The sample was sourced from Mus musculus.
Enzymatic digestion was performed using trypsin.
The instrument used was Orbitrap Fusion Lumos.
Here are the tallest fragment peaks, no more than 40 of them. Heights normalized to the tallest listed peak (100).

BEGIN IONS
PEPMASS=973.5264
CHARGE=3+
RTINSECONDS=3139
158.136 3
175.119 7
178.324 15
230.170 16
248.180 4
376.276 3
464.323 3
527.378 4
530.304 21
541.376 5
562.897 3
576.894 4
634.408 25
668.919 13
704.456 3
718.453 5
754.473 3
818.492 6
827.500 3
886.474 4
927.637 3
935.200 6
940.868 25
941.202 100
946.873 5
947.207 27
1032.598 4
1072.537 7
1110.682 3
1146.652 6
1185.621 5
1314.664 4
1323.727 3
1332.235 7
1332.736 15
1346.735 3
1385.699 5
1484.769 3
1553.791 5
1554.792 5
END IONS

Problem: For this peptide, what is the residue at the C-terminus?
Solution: Arginine (R).

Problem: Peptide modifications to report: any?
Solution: Yes, this peptide has a TMT 6/10/11-plex tag on the N-terminus, a TMT 6/10/11-plex tag on K1, a TMT 6/10/11-plex tag on K2 and phosphorylation on S6.

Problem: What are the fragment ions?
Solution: 175.119 -> y1 +R; 530.304 -> y4 +NLQ; 886.474 -> y7 +QID; 1072.537 -> y9 +GE; 1185.621 -> y10 +L; 1314.664 -> y11 +E; 1385.699 -> y12 +A; 1484.769 -> y13 +V; 541.376 -> b3²⁺ +(tmt)-K(tmt)K(tmt)H; 576.894 -> b4²⁺ +A; 634.408 -> b5²⁺ +D; 1553.791 -> y14-H3PO4; 668.919 -> b6-H3PO4²⁺; 718.453 -> b7-H3PO4²⁺; 818.492 -> b9-H3PO4²⁺; 940.868 -> prec-H3PO4³⁺; 230.170 -> whole tag; 1554.792 -> y14-H3PO4+i

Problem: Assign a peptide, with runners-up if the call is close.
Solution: (tmt)-K(tmt)K(tmt)HADS(ph)VAELGEQIDNLQR
Match probability: 99%
Alternative assignments: none in contention